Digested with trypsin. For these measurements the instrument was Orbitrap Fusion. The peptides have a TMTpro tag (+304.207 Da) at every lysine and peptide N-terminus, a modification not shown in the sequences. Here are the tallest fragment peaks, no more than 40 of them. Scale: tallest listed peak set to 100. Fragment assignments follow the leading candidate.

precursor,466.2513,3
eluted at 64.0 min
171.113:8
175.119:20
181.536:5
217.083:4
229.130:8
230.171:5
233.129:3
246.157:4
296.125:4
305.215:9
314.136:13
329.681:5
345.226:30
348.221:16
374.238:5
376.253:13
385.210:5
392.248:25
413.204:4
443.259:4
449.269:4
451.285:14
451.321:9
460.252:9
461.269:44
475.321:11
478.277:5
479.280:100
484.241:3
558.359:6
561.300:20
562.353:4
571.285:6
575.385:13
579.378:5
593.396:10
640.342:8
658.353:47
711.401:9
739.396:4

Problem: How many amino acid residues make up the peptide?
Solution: The peptide has 10 residues.

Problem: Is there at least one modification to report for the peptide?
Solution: Modifications to report: none.

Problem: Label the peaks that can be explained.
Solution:
171.11,int. VA
175.12,y1
217.08,int. TD
229.13,y2-NH3
246.16,y2
296.13,int. PTD-H2O
305.22,cleaved tag
314.14,int. PTD
329.68,y6^2
345.23,y3
392.25,b1
413.20,int. PTDV
451.29,a2
460.25,y4
461.27,b2-H2O
479.28,b2
484.24,int. PTDVA
561.30,y5
640.34,y6-H2O
658.35,y6
711.40,a4
739.40,b4

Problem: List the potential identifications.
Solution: SSPYPTDVAR
Assignment confidence: 99%

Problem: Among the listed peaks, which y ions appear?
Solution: y1, y2, y3, y4, y5 and y6.

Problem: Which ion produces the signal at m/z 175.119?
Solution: That peak, m/z 175.119, is y1: the last residue (R), charge 1+.

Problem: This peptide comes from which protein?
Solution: 2-oxoglutarate dehydrogenase complex component E1 (Ogdh, Q60597), residues 457 to 466 (shared; other genes: 1).

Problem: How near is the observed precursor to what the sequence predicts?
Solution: The mass error is +0.1 ppm, as the calculated m/z is 466.2512.